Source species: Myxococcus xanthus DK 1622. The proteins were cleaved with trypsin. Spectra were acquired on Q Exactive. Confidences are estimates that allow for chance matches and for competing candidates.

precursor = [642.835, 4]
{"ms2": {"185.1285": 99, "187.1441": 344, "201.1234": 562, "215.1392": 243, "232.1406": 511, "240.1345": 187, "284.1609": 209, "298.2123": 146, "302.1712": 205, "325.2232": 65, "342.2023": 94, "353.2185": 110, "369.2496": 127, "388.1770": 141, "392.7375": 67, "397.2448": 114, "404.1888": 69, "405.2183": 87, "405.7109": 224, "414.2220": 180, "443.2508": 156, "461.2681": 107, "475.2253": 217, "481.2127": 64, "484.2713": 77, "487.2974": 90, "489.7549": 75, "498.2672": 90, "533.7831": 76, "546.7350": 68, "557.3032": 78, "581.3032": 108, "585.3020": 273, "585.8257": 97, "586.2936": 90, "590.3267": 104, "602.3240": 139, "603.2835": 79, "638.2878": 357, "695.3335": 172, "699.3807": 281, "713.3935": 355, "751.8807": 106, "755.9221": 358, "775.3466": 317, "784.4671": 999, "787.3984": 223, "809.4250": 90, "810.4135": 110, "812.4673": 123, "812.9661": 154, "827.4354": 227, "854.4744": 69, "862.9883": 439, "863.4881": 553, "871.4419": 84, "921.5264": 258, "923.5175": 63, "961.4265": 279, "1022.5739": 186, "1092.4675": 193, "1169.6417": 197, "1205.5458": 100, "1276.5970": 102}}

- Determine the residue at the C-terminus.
  R = arginine.

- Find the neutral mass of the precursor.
  2567.311 Da, which is the difference m/z − 1.00728 multiplied by 4.

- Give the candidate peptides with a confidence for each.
  ERDALKNPAALLALMWHYAGDGR
Probability: 0.99

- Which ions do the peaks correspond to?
  185.1285: internal AL, 232.1406: y2, 240.1345: internal PAA, 298.2123: internal ALL, 353.2185: internal PAAL, 369.2496: internal AALL, 388.1770: y7(2+), 404.1888: y4, 405.2183: b7-H2O(2+), 405.7109: b7-NH3(2+), 414.2220: b7(2+), 475.2253: y5, 481.2127: y8(2+), 489.7549: b9-NH3(2+), 498.2672: b9(2+), 533.7831: b10(2+), 546.7350: y9(2+), 557.3032: a5, 581.3032: y16(3+), 585.3020: b5, 590.3267: b11(2+), 603.2835: y10(2+), 638.2878: y6, 695.3335: y12(2+), 713.3935: b6, 751.8807: y13(2+), 775.3466: y7, 787.3984: y14(2+), 809.4250: b7-H2O, 810.4135: b7-NH3, 827.4354: b7, 871.4419: y16(2+), 961.4265: y8, 1092.4675: y9, 1205.5458: y10, 1276.5970: y11
Apparently also in the isolation window: TVTLLDIFTHPTVGALAR/3 at m/z 642.37, with 201.1234: b2, 302.1712: b3, 487.2974: y5, 784.4671: y8, 921.5264: y9, 1022.5739: y10, 1169.6417: y11